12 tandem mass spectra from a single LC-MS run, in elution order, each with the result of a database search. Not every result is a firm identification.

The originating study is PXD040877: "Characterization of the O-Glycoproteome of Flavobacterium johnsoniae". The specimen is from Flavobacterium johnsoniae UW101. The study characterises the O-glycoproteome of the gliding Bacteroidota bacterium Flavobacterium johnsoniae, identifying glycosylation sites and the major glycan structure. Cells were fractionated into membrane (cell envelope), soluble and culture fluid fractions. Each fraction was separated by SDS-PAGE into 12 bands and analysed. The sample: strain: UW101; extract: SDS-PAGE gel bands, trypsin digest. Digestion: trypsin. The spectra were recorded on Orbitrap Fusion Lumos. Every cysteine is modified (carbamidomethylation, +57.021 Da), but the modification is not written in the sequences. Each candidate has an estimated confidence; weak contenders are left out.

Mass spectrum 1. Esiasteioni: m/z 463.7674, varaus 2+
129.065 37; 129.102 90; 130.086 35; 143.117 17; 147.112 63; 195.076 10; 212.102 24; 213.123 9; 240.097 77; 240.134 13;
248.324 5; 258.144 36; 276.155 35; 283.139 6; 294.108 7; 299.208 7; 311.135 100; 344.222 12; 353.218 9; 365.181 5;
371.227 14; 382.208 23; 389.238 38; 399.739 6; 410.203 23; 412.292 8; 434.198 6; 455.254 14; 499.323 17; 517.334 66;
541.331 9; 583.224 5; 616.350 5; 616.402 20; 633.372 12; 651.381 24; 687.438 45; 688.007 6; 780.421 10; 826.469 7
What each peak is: y1 +K 147.112, y2 +E 276.155, y3 +L 389.238, b3 +(pyro)-QIK 353.218, b6 +NAL 651.381, b7 +E 780.421, y1-H2O 129.102, y1-NH3 130.086, y2-H2O 258.144, y3-H2O 371.227, y7-NH3(2+) 399.739, b6-H2O 633.372, parent-NH3(2+) 455.254
Matches:
  (pyro)-QIKNALEK | moderate

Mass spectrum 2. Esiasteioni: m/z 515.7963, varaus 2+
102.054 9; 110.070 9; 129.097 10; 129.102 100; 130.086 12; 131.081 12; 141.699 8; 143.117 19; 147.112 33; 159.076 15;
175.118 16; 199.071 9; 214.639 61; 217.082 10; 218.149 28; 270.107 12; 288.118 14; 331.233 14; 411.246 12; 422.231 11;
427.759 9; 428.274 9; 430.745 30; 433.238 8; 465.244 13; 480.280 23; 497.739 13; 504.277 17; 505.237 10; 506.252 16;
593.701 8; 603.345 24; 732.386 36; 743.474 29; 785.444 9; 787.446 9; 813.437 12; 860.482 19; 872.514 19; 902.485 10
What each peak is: y1 +K 147.112, y2 +A 218.149, y3 +I 331.233, y7 743.474, y8 +E 872.514, y9(2+) +S 480.280, b2 +AS 159.076, b3 +E 288.118, b8 813.437, y1-H2O 129.102, y1-NH3 130.086, y8-H2O(2+) 427.759, b3-H2O 270.107, a2 131.081, a8 785.444, Imm-E 102.054
Matches:
  ASEANVKIAK | high
Formula: C44H79N13O15; Cleavages seen: 6 of 9; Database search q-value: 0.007
Likely interfering peptide: GIKEVAGAGTK (2+, m/z 515.80): y5 433.238, y6 504.277, y7 603.345, y8 732.386, y9 860.482

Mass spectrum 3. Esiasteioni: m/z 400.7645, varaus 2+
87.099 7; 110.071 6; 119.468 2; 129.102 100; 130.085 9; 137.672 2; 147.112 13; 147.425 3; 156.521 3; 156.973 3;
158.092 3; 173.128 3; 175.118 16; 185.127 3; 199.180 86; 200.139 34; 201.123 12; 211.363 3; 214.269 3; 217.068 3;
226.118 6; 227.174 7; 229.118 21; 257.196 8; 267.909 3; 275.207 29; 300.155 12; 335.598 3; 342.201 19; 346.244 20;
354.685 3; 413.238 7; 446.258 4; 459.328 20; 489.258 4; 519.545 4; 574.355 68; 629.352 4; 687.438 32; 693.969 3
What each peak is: y1 +K 147.112, y2 +K 275.207, y3 +A 346.244, y4 +L 459.328, y5 +D 574.355, y6 +I 687.438, b2 +II 227.174, b3 +D 342.201, y1-H2O 129.102, y1-NH3 130.085, y2-H2O 257.196, a2 199.180, int(LA) 185.127, int(AK) 200.139, int(ID-CO) 201.123, int(ID) 229.118, int(DLA) 300.155, int(IDLA) 413.238
Matches:
  IIDLAKK | high
Formula: C37H69N9O10; Cleavages seen: 6 of 6; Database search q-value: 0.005

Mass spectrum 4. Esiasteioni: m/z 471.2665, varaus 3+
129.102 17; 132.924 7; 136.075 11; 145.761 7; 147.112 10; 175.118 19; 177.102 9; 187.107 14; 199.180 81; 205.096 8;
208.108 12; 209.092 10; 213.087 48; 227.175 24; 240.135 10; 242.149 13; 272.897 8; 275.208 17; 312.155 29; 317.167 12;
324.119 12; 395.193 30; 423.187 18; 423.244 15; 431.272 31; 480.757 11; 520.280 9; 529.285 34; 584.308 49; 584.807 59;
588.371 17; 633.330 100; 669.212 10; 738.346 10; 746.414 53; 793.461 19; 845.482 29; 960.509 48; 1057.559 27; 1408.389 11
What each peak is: no assignments
Matches: unknown

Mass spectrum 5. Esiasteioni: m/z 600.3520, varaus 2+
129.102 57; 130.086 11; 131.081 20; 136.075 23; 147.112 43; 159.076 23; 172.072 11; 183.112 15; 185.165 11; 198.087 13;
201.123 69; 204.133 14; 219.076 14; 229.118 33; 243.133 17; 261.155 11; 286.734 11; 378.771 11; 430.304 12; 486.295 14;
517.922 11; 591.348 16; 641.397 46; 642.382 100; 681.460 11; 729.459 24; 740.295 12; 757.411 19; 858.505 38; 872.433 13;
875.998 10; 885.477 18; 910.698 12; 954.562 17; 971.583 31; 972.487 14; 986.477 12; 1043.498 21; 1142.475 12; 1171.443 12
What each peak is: y1 +K 147.112, y2 +N 261.155, y6 729.459, y7 +E 858.505, y8 +L 971.583, y8(2+) 486.295, b2 +EV 229.118, y1-H2O 129.102, y1-NH3 130.086, y8-NH3 954.562, a2 201.123, parent-H2O(2+) 591.348
Matches:
  EVLEKINLNK | high
Formula: C53H94N14O17; Cleavages seen: 5 of 9; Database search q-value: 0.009

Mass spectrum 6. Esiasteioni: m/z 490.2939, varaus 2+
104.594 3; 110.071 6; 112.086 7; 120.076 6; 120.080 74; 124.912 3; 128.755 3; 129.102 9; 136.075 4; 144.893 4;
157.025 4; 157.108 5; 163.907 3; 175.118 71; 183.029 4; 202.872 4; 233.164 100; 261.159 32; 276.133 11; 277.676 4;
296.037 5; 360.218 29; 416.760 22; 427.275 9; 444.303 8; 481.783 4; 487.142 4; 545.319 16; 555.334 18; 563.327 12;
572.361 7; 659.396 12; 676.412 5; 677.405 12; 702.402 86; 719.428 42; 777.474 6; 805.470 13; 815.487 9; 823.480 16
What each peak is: y1 +R 175.118, y3 +IR 444.303, y4 +Q 572.361, y5 +F 719.428, y5(2+) 360.218, y6(2+) +I 416.760, b2 +FI 261.159, b6 805.470, y1-H2O 157.108, y3-NH3 427.275, y4-NH3 555.334, y5-NH3 702.402, y6-NH3 815.487, a2 233.164, a6 777.474, parent-NH3(2+) 481.783, int(FQ) 276.133, int(FQIR) 545.319, Imm-R-NH3 112.086, Imm-F 120.080
Matches:
  FIFQIRR | high
Formula: C47H74N14O9; Cleavages seen: 5 of 6; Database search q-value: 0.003

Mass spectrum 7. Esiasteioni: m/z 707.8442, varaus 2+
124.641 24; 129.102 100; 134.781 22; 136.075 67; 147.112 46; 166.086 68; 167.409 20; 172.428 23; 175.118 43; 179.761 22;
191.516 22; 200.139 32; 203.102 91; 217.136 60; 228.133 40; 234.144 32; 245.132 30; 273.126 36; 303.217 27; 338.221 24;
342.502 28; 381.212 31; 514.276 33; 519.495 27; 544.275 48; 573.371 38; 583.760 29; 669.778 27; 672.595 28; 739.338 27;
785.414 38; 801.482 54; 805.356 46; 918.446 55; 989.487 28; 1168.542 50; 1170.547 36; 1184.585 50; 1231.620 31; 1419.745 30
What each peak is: y1 +K 147.112, y2 +S 234.144, y3 +F 381.212, y4 +Y 544.275, y6 +QL 785.414, y10 1184.585, y1-H2O 129.102, a2 203.102, Imm-Y 136.075
Matches:
  TEGDQVQLYFSK | high
Formula: C63H95N15O22; Cleavages seen: 6 of 11; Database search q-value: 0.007

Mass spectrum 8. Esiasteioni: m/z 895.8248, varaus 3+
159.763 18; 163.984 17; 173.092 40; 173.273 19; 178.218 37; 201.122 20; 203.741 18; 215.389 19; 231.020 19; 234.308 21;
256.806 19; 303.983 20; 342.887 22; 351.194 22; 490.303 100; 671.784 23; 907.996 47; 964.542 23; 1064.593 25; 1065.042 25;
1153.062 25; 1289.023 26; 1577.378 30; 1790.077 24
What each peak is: y4 490.303, y10 1064.593, y17(2+) 907.996, y18(2+) +L 964.542, b2 +TA 173.092
Matches:
  TAANTTVVLPAPVEEKSTATTIPFVK | low

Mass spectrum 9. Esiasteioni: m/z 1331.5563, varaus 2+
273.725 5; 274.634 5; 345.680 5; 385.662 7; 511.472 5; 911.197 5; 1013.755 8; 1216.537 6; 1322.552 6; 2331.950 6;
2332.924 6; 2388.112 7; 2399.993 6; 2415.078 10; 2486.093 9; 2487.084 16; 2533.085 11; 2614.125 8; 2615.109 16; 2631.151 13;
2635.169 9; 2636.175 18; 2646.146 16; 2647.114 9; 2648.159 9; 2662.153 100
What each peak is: no assignments
Matches: unassigned

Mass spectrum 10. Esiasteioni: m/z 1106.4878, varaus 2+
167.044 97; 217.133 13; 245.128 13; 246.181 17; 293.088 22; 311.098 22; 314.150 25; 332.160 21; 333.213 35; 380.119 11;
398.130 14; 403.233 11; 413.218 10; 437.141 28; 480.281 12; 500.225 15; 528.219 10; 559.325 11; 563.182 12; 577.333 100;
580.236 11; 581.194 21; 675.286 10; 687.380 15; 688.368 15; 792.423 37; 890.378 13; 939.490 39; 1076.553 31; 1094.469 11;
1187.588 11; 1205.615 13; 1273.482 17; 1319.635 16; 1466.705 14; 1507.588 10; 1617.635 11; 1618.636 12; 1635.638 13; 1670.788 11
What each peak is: y7 792.423, y8 +F 939.490, b4 437.141, b13 1273.482
Matches:
  SSDM(ox)KEGGSFSSGFGNGRNFK | very low

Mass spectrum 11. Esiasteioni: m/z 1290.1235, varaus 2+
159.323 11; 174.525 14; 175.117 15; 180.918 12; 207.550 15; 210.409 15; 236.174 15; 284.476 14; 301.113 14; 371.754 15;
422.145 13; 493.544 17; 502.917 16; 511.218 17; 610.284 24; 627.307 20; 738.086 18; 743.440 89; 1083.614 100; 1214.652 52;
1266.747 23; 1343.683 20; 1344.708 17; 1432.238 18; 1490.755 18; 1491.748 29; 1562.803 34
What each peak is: no assignments
Matches: unknown

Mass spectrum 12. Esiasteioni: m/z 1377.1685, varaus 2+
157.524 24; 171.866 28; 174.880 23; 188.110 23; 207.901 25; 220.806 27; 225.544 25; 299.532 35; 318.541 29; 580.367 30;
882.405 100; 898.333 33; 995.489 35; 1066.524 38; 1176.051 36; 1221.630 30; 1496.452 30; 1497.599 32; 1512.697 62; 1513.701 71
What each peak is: no assignments
Matches: unidentified